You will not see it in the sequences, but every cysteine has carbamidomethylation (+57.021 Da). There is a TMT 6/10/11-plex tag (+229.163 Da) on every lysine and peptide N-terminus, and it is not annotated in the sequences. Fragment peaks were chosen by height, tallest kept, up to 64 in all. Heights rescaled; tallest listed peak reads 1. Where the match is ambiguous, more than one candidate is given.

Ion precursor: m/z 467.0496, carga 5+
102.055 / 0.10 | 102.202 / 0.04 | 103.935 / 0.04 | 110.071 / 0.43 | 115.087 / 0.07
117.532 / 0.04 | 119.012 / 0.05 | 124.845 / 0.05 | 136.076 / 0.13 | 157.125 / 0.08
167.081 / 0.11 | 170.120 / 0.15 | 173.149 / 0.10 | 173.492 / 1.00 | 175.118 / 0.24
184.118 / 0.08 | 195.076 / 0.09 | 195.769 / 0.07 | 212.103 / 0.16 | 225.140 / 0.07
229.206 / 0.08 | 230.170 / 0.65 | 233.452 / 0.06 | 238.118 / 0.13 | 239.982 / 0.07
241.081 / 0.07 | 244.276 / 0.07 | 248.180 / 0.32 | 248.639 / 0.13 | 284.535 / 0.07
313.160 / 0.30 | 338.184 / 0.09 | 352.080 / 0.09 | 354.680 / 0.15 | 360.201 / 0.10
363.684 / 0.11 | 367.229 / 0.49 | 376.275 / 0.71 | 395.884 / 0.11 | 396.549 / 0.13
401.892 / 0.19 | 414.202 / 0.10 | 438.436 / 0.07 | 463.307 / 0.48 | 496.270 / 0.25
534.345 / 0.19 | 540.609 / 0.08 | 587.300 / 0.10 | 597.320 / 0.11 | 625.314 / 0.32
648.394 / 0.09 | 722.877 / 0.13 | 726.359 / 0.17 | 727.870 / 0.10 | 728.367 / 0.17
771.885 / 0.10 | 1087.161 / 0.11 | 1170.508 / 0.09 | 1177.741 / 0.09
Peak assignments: 102.06 -> imm. E, 110.07 -> imm. H, 184.12 -> b1++, 212.10 -> int(NP), 230.17 -> tag ion, 248.64 -> b2++, 313.16 -> b3++, 354.68 -> b4-H2O++, 363.68 -> b4++, 367.23 -> b1, 376.28 -> y1, 463.31 -> y2, 496.27 -> b2, 534.35 -> y3, 587.30 -> b8++, 597.32 -> a3, 625.31 -> b3, 726.36 -> b4, 727.87 -> b11-H2O++, 728.37 -> b11-NH3++
Assignment: HEETPGHRPTTNPNASK (99%)
Molecular formula: C93[13C]8H161N29[15N]2O32 | Precursor error: -0.7 ppm | Intensity explained: 52% | Measured neutral mass: 2330.212 Da | Order not fixed by the main ion series: P5-R8, P9-N14

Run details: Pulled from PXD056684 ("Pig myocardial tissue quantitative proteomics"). Species of origin: Sus scrofa domesticus. Conditions of this sample: strain: Large White; material: myocardial tissue. Protease for the digest: trypsin. The mass spectrometer used was Orbitrap Fusion, with HCD as the fragmentation method.